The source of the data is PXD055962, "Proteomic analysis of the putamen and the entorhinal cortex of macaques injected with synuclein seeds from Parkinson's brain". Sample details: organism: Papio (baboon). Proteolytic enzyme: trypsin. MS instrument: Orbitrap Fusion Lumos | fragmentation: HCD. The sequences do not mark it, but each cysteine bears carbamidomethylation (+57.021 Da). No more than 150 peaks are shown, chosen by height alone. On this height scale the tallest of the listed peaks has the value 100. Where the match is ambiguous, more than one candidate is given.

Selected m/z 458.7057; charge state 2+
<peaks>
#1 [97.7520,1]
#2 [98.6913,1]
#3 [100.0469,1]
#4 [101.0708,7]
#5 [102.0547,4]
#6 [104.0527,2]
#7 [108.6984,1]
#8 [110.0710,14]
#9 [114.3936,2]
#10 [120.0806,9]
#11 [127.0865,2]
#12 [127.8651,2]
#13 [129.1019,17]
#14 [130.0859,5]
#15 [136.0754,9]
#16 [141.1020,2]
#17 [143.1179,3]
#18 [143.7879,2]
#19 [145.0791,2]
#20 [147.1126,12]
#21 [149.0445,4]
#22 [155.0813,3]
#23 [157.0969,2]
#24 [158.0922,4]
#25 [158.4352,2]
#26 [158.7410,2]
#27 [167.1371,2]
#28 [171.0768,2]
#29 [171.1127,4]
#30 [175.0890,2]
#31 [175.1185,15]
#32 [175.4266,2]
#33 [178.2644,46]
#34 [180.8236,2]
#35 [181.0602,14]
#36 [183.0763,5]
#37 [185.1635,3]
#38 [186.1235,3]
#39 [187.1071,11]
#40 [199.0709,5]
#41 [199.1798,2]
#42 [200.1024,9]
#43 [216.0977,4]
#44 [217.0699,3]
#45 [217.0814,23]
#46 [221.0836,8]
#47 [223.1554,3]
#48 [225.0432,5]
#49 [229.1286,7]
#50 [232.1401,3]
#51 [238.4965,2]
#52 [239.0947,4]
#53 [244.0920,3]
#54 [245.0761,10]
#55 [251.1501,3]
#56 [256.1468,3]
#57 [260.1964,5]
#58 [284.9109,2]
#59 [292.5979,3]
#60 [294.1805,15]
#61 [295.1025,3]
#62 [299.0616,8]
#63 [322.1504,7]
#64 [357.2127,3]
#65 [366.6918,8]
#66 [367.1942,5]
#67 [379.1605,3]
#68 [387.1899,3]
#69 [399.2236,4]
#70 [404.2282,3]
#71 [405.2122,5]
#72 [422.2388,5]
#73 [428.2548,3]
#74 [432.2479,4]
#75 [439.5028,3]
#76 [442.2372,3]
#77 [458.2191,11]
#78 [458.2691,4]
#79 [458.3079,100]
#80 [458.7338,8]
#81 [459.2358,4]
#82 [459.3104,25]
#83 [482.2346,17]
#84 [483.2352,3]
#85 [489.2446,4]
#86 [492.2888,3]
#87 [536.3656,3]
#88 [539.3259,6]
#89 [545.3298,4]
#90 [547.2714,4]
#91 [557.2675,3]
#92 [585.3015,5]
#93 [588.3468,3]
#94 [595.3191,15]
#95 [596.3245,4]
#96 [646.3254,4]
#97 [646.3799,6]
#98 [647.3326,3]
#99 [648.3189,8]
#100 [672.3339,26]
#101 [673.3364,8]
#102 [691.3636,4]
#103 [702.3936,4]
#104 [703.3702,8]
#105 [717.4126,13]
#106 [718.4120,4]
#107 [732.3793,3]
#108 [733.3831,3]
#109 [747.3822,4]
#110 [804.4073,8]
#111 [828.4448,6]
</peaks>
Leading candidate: DESYQFK (confidence 99%)
PTMs: none; Theoretical neutral mass: 915.3974 Da; Precursor error: -0.6 ppm; Share of listed intensity explained: 22%; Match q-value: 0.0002; Source protein: Protein rogdi homolog (ROGDI, A0A096NLH2); Protein positions: 367-373
Peak assignments: Imm-Q (101.0708) | Imm-E (102.0547) | Imm-F (120.0806) | y1-H2O (129.1019) | y1-NH3 (130.0859) | Imm-Y (136.0754) | y1 (147.1126) | a2 (217.0814) | b2 (245.0761) | y2 (294.1805) | SYQ internal (379.1605) | y3-H2O (404.2282) | y3-NH3 (405.2122) | y3 (422.2388) | y4 (585.3015) | y5 (672.3339) | y5 13C (673.3364)